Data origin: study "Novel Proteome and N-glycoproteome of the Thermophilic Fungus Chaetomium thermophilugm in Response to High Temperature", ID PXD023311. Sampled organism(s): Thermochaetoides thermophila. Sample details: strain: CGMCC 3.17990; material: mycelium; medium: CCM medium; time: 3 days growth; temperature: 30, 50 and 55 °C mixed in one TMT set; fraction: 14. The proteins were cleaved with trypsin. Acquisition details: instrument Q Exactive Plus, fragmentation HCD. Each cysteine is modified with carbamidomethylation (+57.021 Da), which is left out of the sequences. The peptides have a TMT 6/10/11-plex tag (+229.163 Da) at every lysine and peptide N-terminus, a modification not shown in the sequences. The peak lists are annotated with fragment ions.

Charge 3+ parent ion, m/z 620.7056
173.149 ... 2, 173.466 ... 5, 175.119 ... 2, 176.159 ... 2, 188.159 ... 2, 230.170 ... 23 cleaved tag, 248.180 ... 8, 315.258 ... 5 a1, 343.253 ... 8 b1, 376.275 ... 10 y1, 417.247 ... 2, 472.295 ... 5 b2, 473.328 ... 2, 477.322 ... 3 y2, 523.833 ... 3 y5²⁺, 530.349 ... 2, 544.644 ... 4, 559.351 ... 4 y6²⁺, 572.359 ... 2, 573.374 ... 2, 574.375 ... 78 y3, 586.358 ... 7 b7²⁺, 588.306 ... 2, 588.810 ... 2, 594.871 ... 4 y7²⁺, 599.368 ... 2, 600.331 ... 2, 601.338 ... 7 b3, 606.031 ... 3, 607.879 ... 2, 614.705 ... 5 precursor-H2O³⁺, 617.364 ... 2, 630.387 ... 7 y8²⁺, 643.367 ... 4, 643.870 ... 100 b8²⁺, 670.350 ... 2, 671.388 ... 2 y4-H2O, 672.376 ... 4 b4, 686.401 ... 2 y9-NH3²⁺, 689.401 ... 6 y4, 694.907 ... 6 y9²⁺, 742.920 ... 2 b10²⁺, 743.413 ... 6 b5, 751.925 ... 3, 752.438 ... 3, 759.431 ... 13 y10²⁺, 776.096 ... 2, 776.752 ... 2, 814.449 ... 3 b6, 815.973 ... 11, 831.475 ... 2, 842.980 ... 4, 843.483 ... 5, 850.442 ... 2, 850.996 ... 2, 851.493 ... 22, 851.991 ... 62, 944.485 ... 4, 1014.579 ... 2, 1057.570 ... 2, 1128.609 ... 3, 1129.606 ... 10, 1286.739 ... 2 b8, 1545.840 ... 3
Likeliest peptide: IEEAAAKDPTK
Probability: 99%
Close rivals: none
Modifications: only the fixed ones
Theoretical neutral mass: 1859.0973 Da
Error: -1.2 ppm
Cleavages seen: 10 of 10
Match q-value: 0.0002
Taxon: Chaetomium thermophilum